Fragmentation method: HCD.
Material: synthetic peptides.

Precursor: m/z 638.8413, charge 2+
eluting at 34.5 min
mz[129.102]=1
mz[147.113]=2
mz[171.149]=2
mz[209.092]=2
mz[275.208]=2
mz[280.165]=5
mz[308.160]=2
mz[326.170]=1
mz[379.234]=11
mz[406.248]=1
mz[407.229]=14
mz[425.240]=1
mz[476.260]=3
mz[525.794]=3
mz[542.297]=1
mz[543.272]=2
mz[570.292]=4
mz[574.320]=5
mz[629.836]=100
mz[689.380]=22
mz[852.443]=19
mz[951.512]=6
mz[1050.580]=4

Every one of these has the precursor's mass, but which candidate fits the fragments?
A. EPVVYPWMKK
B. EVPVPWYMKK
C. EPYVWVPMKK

Answer A: EPVVYPWMKK. Tally of matched b and y ions: 12 for A, 9 for B and 6 for C.

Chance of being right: 0.99
Explained peaks: parent-H2O++ (629.836) | y5+ (689.380) | y6+ (852.443) | b4-H2O+ (407.229) | y7+ (951.512) | y9++ (574.320) | b5-H2O+ (570.292) | y8+ (1050.580) | y8++ (525.794) | y7++ (476.260) | b2-H2O+ (209.092) | y1+ (147.113) | internal-PWMK (543.272) | y2+ (275.208) | b3-H2O+ (308.160) | y1-H2O+ (129.102) | y3+ (406.248) | b3+ (326.170) | b4+ (425.240)